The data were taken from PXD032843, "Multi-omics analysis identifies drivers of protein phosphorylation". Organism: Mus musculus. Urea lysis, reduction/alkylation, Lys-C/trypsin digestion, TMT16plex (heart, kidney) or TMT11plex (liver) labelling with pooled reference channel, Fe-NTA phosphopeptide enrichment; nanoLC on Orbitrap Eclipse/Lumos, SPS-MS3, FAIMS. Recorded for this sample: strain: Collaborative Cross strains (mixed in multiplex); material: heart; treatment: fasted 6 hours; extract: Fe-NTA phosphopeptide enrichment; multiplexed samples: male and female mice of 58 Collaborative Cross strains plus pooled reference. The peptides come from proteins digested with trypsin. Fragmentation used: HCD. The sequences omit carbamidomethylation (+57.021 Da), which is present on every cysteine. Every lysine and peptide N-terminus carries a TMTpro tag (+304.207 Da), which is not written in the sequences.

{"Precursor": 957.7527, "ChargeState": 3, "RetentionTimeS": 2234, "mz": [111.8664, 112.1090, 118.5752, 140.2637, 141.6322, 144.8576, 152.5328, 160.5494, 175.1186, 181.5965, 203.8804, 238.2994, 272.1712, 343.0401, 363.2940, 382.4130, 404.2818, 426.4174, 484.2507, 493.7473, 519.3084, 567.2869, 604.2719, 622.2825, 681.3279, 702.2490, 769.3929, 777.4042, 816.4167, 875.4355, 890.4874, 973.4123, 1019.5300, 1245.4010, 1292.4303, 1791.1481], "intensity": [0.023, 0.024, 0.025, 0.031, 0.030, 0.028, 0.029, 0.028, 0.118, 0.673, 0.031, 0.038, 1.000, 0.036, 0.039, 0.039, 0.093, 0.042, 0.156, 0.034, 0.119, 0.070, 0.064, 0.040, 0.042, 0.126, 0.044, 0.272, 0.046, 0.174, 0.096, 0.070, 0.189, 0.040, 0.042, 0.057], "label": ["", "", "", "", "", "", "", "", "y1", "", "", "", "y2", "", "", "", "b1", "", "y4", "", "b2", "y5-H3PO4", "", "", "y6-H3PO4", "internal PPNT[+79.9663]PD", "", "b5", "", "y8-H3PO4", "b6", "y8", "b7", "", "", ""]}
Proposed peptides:
* VDGSNLEGGSQQGPST[+79.9663]PPNT[+79.9663]PDPR (confidence 50%)
* VDGSNLEGGS[+79.9663]QQGPSTPPNT[+79.9663]PDPR (confidence 20%)
* VDGSNLEGGSQQGPS[+79.9663]TPPNT[+79.9663]PDPR (confidence 20%)
The peaks do not settle the modification site.
From protein: Myozenin-2 (Myoz2, Q9JJW5)
Residues: 92-115
Organism: Mus musculus